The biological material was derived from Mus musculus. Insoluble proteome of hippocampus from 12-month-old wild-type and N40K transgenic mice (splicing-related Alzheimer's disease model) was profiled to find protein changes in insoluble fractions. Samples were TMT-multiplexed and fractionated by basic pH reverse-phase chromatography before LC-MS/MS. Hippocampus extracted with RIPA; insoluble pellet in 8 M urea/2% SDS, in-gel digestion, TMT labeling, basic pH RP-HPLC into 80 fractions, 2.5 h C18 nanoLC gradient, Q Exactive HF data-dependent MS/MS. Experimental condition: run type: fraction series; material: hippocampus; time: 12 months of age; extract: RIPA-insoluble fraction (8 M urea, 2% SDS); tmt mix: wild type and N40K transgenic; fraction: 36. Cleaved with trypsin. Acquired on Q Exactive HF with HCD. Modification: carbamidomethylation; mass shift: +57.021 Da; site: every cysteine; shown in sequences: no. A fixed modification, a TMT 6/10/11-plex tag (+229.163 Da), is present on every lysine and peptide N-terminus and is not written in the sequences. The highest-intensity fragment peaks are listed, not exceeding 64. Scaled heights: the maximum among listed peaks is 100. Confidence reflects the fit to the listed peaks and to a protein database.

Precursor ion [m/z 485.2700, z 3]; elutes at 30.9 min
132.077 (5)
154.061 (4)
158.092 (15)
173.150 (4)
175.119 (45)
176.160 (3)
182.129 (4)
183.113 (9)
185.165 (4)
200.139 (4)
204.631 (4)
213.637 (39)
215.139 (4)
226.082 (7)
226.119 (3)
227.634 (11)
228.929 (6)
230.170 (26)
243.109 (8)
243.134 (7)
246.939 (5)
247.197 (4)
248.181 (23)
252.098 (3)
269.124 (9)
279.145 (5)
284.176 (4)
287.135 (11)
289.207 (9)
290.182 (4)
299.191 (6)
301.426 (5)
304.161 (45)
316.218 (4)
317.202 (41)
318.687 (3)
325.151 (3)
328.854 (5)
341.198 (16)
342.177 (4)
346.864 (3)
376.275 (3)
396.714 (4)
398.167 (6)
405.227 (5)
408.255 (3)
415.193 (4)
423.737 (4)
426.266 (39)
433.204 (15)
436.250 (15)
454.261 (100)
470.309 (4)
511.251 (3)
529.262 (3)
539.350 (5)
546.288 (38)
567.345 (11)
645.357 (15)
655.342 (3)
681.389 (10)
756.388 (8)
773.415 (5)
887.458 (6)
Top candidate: SHLNQVLEER
How sure: firm, 99%
Mods: only the fixed ones | Elemental formula: C59[13C]4H105N18[15N]O20 | Mass error: -0.4 ppm | Intensity explained: 72% | Bond coverage: 9 of 9 | Protein match: Ankyrin repeat domain-containing protein 26 (Ankrd26, Q811D2) | Species: Mus musculus | Observed mass: 1452.788 Da | Residues the ladder does not order: none
Assigned peaks:
132.077 (5) ?
154.061 (4) ?
158.092 (15) y1-NH3
173.150 (4) ?
175.119 (45) y1
176.160 (3) ?
182.129 (4) ?
183.113 (9) ?
185.165 (4) ?
200.139 (4) ?
204.631 (4) ?
213.637 (39) ?
215.139 (4) int. LE-CO
226.082 (7) ?
226.119 (3) ?
227.634 (11) b2++
228.929 (6) ?
230.170 (26) whole tag
243.109 (8) int. NQ
243.134 (7) int. LE
246.939 (5) ?
247.197 (4) ?
248.181 (23) ?
252.098 (3) ?
269.124 (9) ?
279.145 (5) ?
284.176 (4) b3++
287.135 (11) y2-NH3
289.207 (9) a1
290.182 (4) ?
299.191 (6) ?
301.426 (5) ?
304.161 (45) y2
316.218 (4) ?
317.202 (41) b1
318.687 (3) ?
325.151 (3) ?
328.854 (5) ?
341.198 (16) b4++
342.177 (4) int. NQV
346.864 (3) ?
376.275 (3) ?
396.714 (4) b5-NH3++
398.167 (6) ?
405.227 (5) b5++
408.255 (3) ?
415.193 (4) y3-H2O
423.737 (4) ?
426.266 (39) a2
433.204 (15) y3
436.250 (15) b2-H2O
454.261 (100) b2
470.309 (4) ?
511.251 (3) ?
529.262 (3) y4-NH3
539.350 (5) a3
546.288 (38) y4
567.345 (11) b3
645.357 (15) y5
655.342 (3) ?
681.389 (10) b4
756.388 (8) y6-NH3
773.415 (5) y6
887.458 (6) y7